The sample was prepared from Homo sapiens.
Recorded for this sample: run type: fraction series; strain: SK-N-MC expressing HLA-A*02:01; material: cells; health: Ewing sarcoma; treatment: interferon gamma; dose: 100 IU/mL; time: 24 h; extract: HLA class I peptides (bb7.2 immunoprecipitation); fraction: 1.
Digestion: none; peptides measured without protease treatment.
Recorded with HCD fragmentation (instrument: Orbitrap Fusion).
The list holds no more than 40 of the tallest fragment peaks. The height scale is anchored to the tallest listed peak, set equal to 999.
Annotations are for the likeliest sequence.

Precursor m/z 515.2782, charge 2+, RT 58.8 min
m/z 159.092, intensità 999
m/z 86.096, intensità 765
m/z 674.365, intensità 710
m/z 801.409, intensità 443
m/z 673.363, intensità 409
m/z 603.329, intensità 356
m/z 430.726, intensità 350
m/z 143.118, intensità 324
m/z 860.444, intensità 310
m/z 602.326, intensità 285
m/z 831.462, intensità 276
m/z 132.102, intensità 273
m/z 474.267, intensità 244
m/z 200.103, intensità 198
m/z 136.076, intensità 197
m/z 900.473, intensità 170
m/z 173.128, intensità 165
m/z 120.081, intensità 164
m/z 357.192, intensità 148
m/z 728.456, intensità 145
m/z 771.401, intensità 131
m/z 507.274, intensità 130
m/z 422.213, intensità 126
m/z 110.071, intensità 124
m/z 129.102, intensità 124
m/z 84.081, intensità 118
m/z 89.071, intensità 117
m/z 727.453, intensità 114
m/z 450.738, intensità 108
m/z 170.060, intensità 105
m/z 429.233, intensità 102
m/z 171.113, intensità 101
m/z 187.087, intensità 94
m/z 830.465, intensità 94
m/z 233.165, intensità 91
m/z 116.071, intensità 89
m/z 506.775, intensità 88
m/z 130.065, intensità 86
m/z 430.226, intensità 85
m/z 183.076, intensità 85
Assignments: L/I immonium (86.096), y1 (132.102), a2 (143.118), W immonium (159.092), b2 (171.113), int(AQ) (200.103), b3 (357.192), y7^2 (430.226), y4 (474.267), y5 (602.326), y6 (673.363)
Best candidate: GLWAQGREL
P(correct): 0.99
Elemental formula: C46H72N14O13 | Precursor error: +1.5 ppm | Cleavages seen: 5 of 8 | Source protein: Nesprin-1 (SYNE1, Q8NF91) | Protein positions: 4512-4520 | Species: Homo sapiens | Observed mass: 1028.542 Da | Order not shown by the fragments: G1-L2, G6-E8